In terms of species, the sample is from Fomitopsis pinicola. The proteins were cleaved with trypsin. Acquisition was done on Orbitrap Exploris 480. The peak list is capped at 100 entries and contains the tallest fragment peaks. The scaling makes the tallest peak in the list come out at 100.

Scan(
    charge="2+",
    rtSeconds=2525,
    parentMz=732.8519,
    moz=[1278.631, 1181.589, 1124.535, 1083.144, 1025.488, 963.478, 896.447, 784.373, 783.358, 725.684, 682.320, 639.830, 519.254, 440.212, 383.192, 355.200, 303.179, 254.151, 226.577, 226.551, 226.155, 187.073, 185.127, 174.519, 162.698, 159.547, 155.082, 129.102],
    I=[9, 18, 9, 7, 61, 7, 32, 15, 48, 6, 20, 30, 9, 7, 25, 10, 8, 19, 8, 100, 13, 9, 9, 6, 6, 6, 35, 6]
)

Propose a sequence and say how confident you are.
ADPGVEITYSEGAR
Assignment confidence: 0.99

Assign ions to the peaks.
303.179 -> y3 +GAR | 519.254 -> y5 +SE | 682.320 -> y6 +Y | 783.358 -> y7 +T | 896.447 -> y8 +I | 1025.488 -> y9 +E | 1181.589 -> y11 +GV | 1278.631 -> y12 +P | 639.830 -> y12(2+) | 187.073 -> b2 +AD | 440.212 -> b5 +PGV | 155.082 -> internal PG | 254.151 -> internal PGV | 383.192 -> internal PGVE